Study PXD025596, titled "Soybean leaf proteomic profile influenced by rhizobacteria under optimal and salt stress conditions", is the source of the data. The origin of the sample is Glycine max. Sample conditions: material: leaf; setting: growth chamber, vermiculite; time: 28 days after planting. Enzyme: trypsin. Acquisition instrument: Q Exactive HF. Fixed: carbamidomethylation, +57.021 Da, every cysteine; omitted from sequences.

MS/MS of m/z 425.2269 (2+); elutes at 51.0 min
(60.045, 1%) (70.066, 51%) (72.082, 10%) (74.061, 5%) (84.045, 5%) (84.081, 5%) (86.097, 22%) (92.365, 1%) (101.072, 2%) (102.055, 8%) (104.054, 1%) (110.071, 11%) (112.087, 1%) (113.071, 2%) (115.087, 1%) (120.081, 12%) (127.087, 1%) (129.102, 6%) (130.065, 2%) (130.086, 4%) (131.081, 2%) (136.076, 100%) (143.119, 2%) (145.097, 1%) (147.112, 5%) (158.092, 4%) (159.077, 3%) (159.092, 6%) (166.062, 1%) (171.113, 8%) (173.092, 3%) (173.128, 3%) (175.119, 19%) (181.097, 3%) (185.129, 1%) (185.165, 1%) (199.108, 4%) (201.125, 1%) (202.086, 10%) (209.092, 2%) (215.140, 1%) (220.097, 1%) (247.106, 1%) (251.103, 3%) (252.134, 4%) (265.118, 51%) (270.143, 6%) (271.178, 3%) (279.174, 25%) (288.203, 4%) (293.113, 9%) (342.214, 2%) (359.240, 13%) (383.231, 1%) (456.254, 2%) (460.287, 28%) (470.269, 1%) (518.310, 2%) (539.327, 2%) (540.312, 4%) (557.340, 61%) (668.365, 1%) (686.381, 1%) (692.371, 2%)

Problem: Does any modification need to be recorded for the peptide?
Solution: No, nothing to report.

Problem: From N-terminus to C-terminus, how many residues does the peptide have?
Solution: It has 7 residues.

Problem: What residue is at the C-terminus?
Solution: R = arginine.

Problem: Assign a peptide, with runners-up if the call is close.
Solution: YEPTALR
Reliability: 99%

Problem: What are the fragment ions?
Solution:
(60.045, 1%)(unassigned) (70.066, 51%)(Imm-P) (72.082, 10%)(unassigned) (74.061, 5%)(Imm-T) (84.045, 5%)(Imm-E-H2O) (84.081, 5%)(unassigned) (86.097, 22%)(Imm-L/I) (92.365, 1%)(unassigned) (101.072, 2%)(unassigned) (102.055, 8%)(Imm-E) (104.054, 1%)(unassigned) (110.071, 11%)(unassigned) (112.087, 1%)(Imm-R-NH3) (113.071, 2%)(unassigned) (115.087, 1%)(unassigned) (120.081, 12%)(unassigned) (127.087, 1%)(unassigned) (129.102, 6%)(unassigned) (130.065, 2%)(unassigned) (130.086, 4%)(unassigned) (131.081, 2%)(unassigned) (136.076, 100%)(Imm-Y) (143.119, 2%)(unassigned) (145.097, 1%)(internal-TA-CO) (147.112, 5%)(unassigned) (158.092, 4%)(y1-NH3) (159.077, 3%)(unassigned) (159.092, 6%)(unassigned) (166.062, 1%)(unassigned) (171.113, 8%)(internal-PT-CO) (173.092, 3%)(internal-TA) (173.128, 3%)(unassigned) (175.119, 19%)(y1) (181.097, 3%)(internal-PT-H2O) (185.129, 1%)(internal-AL) (185.165, 1%)(unassigned) (199.108, 4%)(internal-PT) (201.125, 1%)(unassigned) (202.086, 10%)(unassigned) (209.092, 2%)(unassigned) (215.140, 1%)(unassigned) (220.097, 1%)(unassigned) (247.106, 1%)(unassigned) (251.103, 3%)(unassigned) (252.134, 4%)(internal-PTA-H2O) (265.118, 51%)(a2) (270.143, 6%)(internal-PTA) (271.178, 3%)(y2-NH3) (279.174, 25%)(y5^2) (288.203, 4%)(y2) (293.113, 9%)(b2) (342.214, 2%)(y3-NH3) (359.240, 13%)(y3) (383.231, 1%)(internal-PTAL) (456.254, 2%)(unassigned) (460.287, 28%)(y4) (470.269, 1%)(unassigned) (518.310, 2%)(unassigned) (539.327, 2%)(y5-H2O) (540.312, 4%)(y5-NH3) (557.340, 61%)(y5) (668.365, 1%)(y6-H2O) (686.381, 1%)(y6) (692.371, 2%)(unassigned)

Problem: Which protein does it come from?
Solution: RuBisCO-associated protein (P39657), residues 70 to 76.

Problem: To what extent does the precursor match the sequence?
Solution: Expected m/z 425.2269; deviation 0.0 ppm.